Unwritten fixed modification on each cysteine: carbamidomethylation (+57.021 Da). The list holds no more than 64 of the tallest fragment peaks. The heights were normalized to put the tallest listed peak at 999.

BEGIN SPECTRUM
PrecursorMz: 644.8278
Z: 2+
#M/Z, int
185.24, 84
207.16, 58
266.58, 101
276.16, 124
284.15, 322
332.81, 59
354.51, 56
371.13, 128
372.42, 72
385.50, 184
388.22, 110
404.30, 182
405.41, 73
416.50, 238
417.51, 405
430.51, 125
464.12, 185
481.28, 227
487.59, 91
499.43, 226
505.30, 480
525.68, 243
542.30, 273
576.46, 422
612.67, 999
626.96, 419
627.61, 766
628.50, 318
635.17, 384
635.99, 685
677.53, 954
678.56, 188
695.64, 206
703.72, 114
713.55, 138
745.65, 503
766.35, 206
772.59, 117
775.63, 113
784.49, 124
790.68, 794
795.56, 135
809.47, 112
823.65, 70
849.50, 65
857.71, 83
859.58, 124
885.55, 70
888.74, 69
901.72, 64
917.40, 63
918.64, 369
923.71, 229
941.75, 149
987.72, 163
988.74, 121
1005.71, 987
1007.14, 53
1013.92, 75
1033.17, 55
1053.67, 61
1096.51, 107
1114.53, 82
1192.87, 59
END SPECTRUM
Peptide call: (+26.02)-EQSQLTATQTR
Reliability: 0.85
Could also be: none
Modified residues: an acetaldehyde adduct on the N-terminus
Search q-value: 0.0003
Protein match: Pre-mRNA-processing-splicing factor 8 (PRPF8, Q6P2Q9)
Location: 2035-2045
Organism: Homo sapiens
Order not fixed by the main ion series: E1-Q2
Fragment ions:
- y_2, 276.16
- y_3, 404.30
- y_4, 505.30
- y_5, 576.46
- y_6, 677.53
- y_7, 790.68
- y_8, 918.64
- y_9, 1005.71
- b_2, 284.15
- b_3, 371.13
- b_4, 499.43
- b_5, 612.67
- b_6, 713.55
- b_7, 784.49
- b_8, 885.55
- b_10, 1114.53
- y_7-H2O, 772.59
- y_8-NH3, 901.72
- y_9-H2O, 987.72
- b_3-NH3, 354.51
- b_4-H2O, 481.28
- b_6-H2O, 695.64
- precursor-H2O++, 635.99
- y_6 isotope, 678.56
- y_9-H2O isotope, 988.74

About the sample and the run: Origin (species): Homo sapiens. enzyme=trypsin. The fragment scans are low resolution (about ±0.5 m/z).